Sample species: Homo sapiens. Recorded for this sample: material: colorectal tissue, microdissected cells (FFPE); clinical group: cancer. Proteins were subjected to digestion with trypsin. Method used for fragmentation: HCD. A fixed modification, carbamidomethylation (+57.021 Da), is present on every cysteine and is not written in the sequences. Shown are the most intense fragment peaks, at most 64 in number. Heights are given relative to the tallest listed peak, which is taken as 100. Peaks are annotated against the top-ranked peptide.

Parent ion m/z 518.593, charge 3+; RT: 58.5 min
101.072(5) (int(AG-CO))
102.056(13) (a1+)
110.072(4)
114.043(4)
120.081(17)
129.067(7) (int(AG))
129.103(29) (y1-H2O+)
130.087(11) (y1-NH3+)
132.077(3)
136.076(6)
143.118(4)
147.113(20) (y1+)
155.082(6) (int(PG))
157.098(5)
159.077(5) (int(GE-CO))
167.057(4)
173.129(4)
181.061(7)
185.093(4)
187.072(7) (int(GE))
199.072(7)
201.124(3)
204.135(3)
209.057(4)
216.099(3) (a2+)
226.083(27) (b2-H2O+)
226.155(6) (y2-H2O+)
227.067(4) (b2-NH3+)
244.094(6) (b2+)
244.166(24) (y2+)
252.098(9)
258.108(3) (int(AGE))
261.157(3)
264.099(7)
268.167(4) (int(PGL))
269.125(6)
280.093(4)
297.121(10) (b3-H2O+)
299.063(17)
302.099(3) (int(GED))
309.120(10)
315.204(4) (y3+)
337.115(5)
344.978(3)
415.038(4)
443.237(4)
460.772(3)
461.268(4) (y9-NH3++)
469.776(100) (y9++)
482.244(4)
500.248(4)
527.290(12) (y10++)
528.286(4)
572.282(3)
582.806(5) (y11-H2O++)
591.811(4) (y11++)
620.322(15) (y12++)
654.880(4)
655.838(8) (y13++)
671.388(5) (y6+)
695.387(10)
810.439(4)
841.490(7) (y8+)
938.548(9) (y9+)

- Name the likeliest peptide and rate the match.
  ENAGEDPGLARQ[Deamidated]APK, near certain, 99%

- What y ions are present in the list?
  y1, y2, y3, y6, y8, y9, y10, y11, y12 and y13.

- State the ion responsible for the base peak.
  The ion y9++ accounts for m/z 469.776: the last 9 residues (PGLARQAPK), charge 2+.